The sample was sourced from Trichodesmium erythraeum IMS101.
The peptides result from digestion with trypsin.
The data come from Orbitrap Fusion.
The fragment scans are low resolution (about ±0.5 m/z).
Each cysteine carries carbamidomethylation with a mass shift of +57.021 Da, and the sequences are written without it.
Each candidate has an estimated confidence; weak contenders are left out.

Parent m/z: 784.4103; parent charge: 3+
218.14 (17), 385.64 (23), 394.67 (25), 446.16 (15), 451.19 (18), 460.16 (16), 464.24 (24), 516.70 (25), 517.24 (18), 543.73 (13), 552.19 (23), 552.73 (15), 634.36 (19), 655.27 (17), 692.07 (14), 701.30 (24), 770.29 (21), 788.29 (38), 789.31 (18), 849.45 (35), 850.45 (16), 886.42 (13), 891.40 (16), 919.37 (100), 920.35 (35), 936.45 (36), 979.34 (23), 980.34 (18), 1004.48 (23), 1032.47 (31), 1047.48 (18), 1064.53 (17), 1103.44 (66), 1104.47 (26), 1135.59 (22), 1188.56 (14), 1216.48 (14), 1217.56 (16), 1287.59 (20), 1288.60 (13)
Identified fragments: 218.14 -> y2 +AK | 464.24 -> y4 +FV | 634.36 -> y6 +GI | 849.45 -> y9 +GGT | 936.45 -> y10 +S | 1064.53 -> y11 +Q | 1135.59 -> y12 +A | 701.30 -> b8 | 788.29 -> b9 +S | 394.67 -> b9++ | 919.37 -> b10 +M | 460.16 -> b10++ | 1032.47 -> b11 +I | 516.70 -> b11++ | 552.19 -> b12++ +A | 1216.48 -> b13 +L | 1287.59 -> b14 +A | 446.16 -> y4-H2O | 1047.48 -> y11-NH3 | 770.29 -> b9-H2O | 891.40 -> a10 | 1004.48 -> a11 | 543.73 -> b12-NH3++ or b12-H2O++ | 1103.44 -> b12 or b24++ | 789.31 -> b9 13C | 850.45 -> y9 13C | 920.35 -> b10 13C | 1288.60 -> b14 13C
Proposed sequence: RSGGSAANSMIALAQSGGTGIFVAK [99%]
Precursor mass error: +1.2 ppm
Intensity explained: 78%
Backbone bonds with an ion: 12 of 24
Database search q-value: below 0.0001
Precursor neutral mass: 2350.209 Da
Order not shown by the fragments: R1-N8, G17-T19, G20-I21, F22-V23, A24-K25